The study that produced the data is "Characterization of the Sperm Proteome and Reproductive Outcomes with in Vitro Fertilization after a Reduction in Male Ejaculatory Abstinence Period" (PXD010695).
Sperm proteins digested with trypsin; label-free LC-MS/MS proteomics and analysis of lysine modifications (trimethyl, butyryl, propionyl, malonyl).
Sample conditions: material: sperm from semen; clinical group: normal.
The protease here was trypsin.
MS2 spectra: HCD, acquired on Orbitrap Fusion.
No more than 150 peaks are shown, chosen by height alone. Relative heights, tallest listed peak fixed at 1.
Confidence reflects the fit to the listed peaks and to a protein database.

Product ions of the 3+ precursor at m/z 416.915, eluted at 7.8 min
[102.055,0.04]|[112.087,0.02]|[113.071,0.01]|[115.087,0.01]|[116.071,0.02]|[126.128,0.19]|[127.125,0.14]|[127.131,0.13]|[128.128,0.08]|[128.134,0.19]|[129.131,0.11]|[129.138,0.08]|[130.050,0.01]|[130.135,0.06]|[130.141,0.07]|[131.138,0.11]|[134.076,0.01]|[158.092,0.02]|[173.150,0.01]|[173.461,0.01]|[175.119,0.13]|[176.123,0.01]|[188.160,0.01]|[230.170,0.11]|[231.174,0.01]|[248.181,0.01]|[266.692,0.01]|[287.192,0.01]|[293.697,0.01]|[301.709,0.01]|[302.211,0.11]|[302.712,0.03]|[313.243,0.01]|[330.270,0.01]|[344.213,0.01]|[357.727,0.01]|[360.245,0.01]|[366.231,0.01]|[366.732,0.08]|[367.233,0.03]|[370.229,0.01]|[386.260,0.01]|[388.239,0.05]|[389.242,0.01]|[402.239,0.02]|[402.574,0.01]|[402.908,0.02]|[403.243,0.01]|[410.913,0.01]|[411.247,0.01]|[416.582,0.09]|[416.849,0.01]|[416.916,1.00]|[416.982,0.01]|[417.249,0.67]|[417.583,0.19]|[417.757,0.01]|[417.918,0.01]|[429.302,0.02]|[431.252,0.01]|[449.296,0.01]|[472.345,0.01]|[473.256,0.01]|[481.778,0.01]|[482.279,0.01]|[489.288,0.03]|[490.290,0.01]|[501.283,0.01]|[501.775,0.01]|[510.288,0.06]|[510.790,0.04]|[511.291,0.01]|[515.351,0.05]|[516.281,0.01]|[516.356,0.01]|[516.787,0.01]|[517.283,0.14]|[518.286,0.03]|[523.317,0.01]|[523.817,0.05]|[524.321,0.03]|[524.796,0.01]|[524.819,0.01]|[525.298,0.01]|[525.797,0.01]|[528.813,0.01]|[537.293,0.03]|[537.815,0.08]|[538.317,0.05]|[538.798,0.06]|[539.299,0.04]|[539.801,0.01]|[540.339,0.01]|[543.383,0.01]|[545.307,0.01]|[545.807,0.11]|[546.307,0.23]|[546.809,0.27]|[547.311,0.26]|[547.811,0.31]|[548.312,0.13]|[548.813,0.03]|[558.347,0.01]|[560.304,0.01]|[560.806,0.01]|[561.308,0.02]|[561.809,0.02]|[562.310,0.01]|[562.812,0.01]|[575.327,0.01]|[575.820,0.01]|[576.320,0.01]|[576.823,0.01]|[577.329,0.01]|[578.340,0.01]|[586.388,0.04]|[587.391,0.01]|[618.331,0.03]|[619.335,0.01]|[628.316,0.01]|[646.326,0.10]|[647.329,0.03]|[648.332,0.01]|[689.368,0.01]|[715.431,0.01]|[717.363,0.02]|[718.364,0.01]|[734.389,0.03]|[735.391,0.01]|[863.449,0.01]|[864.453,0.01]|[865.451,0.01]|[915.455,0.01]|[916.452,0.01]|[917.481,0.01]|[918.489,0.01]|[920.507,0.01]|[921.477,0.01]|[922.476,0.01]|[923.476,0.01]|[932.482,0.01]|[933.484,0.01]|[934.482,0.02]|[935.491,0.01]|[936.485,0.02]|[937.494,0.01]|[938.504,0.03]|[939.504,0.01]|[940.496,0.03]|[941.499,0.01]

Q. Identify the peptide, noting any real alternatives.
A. [TMT6plex]-GTEEAK[TMT6plex]R - 99%

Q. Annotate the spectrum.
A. 102.06 imm(E); 112.09 imm(R-NH3); 126.13 reporter ion; 127.13 reporter ion; 127.13 reporter ion; 128.13 reporter ion; 128.13 reporter ion; 129.13 reporter ion; 129.14 reporter ion; 130.14 reporter ion; 130.14 reporter ion; 131.14 reporter ion; 158.09 y1-NH3+; 175.12 y1+; 176.12 y1+ isotope; 230.17 intact tag; 231.17 intact tag isotope; 266.69 y2++; 287.19 b1+; 293.70 y3-NH3++; 302.21 y3++; 302.71 y3++ isotope; 357.73 y4-H2O++; 360.25 a2+; 366.73 y4++; 367.23 y4++ isotope; 370.23 b2-H2O+; 388.24 b2+; 389.24 b2+ isotope; 410.91 prec-H2O+++; 411.25 prec-H2O+++ isotope; 416.92 prec+++; 417.25 prec+++ isotope; 417.58 prec+++ 2nd isotope; 417.92 prec+++ 3rd isotope; 431.25 y5++; 481.78 y6++; 482.28 y6++ isotope; 489.29 a3+; 490.29 a3+ isotope; 515.35 y2-NH3+; 516.36 y2-NH3+ isotope; 517.28 b3+; 518.29 b3+ isotope; 528.81 b6-H2O++; 537.82 b6++; 538.32 b6++ isotope; 558.35 int EAK[TMT6plex]; 586.39 y3-NH3+; 587.39 y3-NH3+ isotope; 618.33 a4+; 619.34 a4+ isotope; 628.32 b4-H2O+; 646.33 b4+; 647.33 b4+ isotope; 648.33 b4+ 2nd isotope; 689.37 a5+; 715.43 y4-NH3+; 717.36 b5+; 718.36 b5+ isotope

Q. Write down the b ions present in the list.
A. b1, b2, b3, b4, b5 and b6.